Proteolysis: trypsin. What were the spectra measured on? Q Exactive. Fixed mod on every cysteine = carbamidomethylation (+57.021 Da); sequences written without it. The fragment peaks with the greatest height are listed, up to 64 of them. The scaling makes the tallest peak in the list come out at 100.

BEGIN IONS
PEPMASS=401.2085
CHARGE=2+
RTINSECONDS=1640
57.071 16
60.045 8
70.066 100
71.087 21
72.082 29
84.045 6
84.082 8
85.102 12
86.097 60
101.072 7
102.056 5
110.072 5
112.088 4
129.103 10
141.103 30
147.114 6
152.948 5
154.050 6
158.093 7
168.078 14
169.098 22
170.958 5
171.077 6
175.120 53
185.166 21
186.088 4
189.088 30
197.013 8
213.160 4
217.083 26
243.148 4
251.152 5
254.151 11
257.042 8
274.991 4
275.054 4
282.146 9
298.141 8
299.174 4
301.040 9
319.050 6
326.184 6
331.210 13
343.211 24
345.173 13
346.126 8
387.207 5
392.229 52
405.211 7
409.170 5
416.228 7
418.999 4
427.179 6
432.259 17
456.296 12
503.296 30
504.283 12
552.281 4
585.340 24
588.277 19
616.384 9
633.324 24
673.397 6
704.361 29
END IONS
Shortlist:
1. SEEIPAR - 0.90
Modifications: none
Matched intensity: 39%
Bond coverage: 4 of 6
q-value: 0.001
Observed mass: 800.402 Da
What each peak is:
ion	m/z
a1	60.045
P immonium	70.066
E-H2O immonium	84.045
L/I immonium	86.097
E immonium	102.056
R-NH3 immonium	112.088
y1-NH3	158.093
y1	175.120
a2	189.088
b2	217.083
y3-NH3	326.184
y3	343.211
b3	346.126
y4	456.296
y5	585.340